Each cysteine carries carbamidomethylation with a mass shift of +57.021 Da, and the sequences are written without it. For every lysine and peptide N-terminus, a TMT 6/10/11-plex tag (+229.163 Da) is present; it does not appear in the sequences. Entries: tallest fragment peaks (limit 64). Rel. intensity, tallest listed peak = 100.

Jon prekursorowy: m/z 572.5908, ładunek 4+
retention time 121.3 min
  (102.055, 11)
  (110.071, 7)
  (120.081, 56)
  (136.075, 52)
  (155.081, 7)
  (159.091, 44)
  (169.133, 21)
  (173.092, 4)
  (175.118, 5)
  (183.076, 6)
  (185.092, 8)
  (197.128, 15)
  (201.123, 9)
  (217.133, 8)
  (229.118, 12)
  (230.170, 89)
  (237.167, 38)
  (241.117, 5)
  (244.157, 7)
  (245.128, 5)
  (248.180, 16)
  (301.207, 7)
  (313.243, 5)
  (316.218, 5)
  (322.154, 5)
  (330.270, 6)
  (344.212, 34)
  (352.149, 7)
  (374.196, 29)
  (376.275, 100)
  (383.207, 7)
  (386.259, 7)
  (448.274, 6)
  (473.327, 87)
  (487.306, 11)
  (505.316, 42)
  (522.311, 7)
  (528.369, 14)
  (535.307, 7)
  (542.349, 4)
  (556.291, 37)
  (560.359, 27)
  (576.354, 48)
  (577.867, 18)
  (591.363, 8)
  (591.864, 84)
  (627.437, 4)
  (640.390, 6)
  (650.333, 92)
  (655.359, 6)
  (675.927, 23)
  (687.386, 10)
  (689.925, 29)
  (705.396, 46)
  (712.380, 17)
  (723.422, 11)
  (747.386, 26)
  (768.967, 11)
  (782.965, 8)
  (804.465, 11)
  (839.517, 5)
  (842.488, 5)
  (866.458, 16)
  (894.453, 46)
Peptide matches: {"NPDVGLKPVWYSPK": "99%"}
Formula: C100[13C]12H174N21[15N]3O26
Precursor mass error: -0.2 ppm
Matched intensity: 53%
Bond coverage: 11 of 13
Protein: Bifunctional glutamate/proline--tRNA ligase (Eprs1, Q8CGC7)
Order not shown by the fragments: P2-D3, L6-K7
Identified fragments:
376.28: y1
473.33: y2
237.17: y2++
560.36: y3
723.42: y4
344.21: b1
556.29: b3
655.36: b4
712.38: b5
591.86: b7++
640.39: b8++
689.93: b9++
782.97: b10++
542.35: y3-H2O
316.22: a1
169.13: int PV-CO
185.09: int SP
197.13: int PV
383.21: int PVW
528.37: int GLK
627.44: int VGLK
839.52: int PDVGLK
136.08: imm. Y
159.09: imm. W
230.17: whole tag

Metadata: Organism: Mus musculus. Proteins were subjected to digestion with trypsin. Instrument and fragmentation method: Q Exactive, HCD.